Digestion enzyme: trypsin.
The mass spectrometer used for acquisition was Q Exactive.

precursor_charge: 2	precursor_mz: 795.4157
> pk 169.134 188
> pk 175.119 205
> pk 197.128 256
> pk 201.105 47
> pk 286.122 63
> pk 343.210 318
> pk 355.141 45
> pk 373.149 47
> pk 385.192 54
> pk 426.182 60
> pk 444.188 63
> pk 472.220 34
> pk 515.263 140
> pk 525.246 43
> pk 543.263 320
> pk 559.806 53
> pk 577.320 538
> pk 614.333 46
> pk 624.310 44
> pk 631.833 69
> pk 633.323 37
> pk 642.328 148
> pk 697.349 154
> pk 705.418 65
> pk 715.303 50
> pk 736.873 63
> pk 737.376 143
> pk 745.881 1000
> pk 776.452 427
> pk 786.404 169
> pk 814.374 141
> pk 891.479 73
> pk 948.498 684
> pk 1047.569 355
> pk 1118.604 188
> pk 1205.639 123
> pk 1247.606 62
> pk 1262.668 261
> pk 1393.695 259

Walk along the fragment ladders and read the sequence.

Precursor m/z 795.4157 at 2+ works out to 1588.817 Da neutral mass.

y series (read from the C-terminus; start 19.018, water plus a proton):
y1 175.119: +156.101 = R
y3 343.210: +168.091 = a gap, perhaps A + P
y5 577.320: +234.110 = a gap, perhaps A + Y, or F + S, or H + P
y6 705.418: +128.098 = K
y7 776.452: +71.034 = A
y8 891.479: +115.027 = D
y9 948.498: +57.019 = G
y10 1047.569: +99.071 = V
y11 1118.604: +71.035 = A
y12 1205.639: +87.035 = S
y13 1262.668: +57.029 = G
y14 1393.695: +131.027 = M
Between the last y ion and the whole peptide (MH+): 196.13 = a gap, perhaps P + V

From the N-terminus, the b series, with one proton (1.007) as its origin:
b2 197.128: +196.121 = a gap, perhaps P + V
b4 385.192: +188.064 = a gap, perhaps G + M, or S + T
b5 472.220: +87.028 = S
b6 543.263: +71.043 = A
b7 642.328: +99.065 = V
b9 814.374: +172.046 = a gap, perhaps D + G
b? 1247.606: +433.232 = an unresolved gap
Interval from the last b ion to the full peptide (MH+ less H2O): 324.21 = an unresolved gap

That gives [gap 196.121]MGSAVGDAK[gap 234.110][gap 168.091]R; these steps do not settle the rest.

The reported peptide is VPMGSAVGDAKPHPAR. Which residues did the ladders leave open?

196.121: VP, 196.121 by calculation
234.110: PH, 234.112 by calculation
168.091: PA, 168.090 by calculation
Whole peptide: calculated 1588.814 Da, measured 1588.817.

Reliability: 99%
Peak annotations: 745.88 is y15++ | 948.50 is y9 | 577.32 is y5 | 776.45 is y7 | 1047.57 is y10 | 543.26 is b6 | 343.21 is y3 | 1262.67 is y13 | 1393.70 is y14 | 197.13 is b2 | 175.12 is y1 | 169.13 is a2 | 1118.60 is y11 | 786.40 is precursor-H2O++ | 697.35 is y14++ | 642.33 is b7 | 814.37 is b9 | 515.26 is a6 | 1205.64 is y12 | 891.48 is y8 | 631.83 is y13++ | 705.42 is y6 | 736.87 is y15-H2O++ | 286.12 is int(PMG) | 444.19 is int(PMGSA) | 1247.61 is b13 | 385.19 is b4 | 559.81 is y11++ | 614.33 is a7 | 624.31 is b13++ | 525.25 is b6-H2O | 472.22 is b5